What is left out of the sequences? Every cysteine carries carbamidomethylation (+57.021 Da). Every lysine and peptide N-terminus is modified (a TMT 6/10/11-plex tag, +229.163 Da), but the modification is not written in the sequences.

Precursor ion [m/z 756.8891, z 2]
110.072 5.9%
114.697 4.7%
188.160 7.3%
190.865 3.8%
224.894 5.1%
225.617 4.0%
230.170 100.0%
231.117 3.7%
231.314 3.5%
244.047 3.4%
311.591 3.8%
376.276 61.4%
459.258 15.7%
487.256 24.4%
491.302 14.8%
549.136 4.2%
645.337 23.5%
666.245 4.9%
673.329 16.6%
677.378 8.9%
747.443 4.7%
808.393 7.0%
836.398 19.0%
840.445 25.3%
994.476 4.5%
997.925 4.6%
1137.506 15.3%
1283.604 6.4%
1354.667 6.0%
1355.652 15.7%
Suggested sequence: PCWYWDK
Estimated probability: 98%
PTMs: only the fixed ones; Molecular formula: C67[13C]8H103N13[15N]2O16S; Monoisotopic mass: 1511.7637 Da; Mass error: -0.0 ppm; Backbone bonds with an ion: 5 of 6; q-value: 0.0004; From protein: Cyclin-K (CCNK, O75909)
Fragment annotation:
110.072 5.9% "unknown"
114.697 4.7% "unknown"
188.160 7.3% "unknown"
190.865 3.8% "unknown"
224.894 5.1% "unknown"
225.617 4.0% "unknown"
230.170 100.0% "tag ion"
231.117 3.7% "unknown"
231.314 3.5% "unknown"
244.047 3.4% "unknown"
311.591 3.8% "unknown"
376.276 61.4% "y1+"
459.258 15.7% "a2+"
487.256 24.4% "b2+"
491.302 14.8% "y2+"
549.136 4.2% "unknown"
645.337 23.5% "a3+"
666.245 4.9% "unknown"
673.329 16.6% "b3+"
677.378 8.9% "y3+"
747.443 4.7% "unknown"
808.393 7.0% "unknown"
836.398 19.0% "b4+"
840.445 25.3% "y4+"
994.476 4.5% "unknown"
997.925 4.6% "unknown"
1137.506 15.3% "b6+"
1283.604 6.4% "unknown"
1354.667 6.0% "unknown"
1355.652 15.7% "unknown"

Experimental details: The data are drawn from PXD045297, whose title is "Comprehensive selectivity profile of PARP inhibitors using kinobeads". Sample from Homo sapiens. Experimental condition: material: lysate mix of HEK293, K-562, HepG2 cells and placenta; method: kinobeads pull-down, TMT labelled. Enzyme: trypsin.